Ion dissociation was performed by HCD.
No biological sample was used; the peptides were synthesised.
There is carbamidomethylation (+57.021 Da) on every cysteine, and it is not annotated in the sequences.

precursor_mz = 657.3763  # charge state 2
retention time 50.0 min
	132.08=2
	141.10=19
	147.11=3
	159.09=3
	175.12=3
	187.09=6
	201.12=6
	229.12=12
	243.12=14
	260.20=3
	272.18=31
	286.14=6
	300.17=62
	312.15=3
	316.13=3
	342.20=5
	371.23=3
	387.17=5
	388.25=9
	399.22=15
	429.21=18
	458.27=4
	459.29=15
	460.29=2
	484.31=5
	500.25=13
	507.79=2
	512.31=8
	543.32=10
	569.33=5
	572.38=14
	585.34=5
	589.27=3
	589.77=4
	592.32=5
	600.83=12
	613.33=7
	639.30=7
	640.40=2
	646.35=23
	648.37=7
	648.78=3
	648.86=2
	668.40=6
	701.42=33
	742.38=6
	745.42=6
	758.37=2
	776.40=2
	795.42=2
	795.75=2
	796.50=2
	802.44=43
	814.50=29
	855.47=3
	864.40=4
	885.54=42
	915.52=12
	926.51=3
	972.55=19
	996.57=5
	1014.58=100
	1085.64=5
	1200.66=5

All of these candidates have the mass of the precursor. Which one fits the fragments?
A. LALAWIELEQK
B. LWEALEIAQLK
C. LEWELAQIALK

B. How many b and y ions does each candidate match? 4 for A, 19 for B and 8 for C.

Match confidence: confident, 99%
Ions assigned: {"147.11": "y1+", "159.09": "W immonium", "260.20": "y2+", "272.18": "a2+", "300.17": "b2+", "316.13": "internal-WE", "371.23": "y3-NH3+", "387.17": "internal-WEA", "388.25": "y3+", "429.21": "b3+", "459.29": "y4+", "500.25": "b4+", "507.79": "y9++", "572.38": "y5+", "585.34": "a5+", "592.32": "y10-NH3++", "600.83": "y10++", "613.33": "b5+", "648.37": "parent-H2O++", "648.86": "parent-NH3++", "701.42": "y6+", "742.38": "b6+", "796.50": "y7-H2O+", "814.50": "y7+", "855.47": "b7+", "885.54": "y8+", "926.51": "b8+", "996.57": "y9-H2O+", "1014.58": "y9+", "1200.66": "y10+"}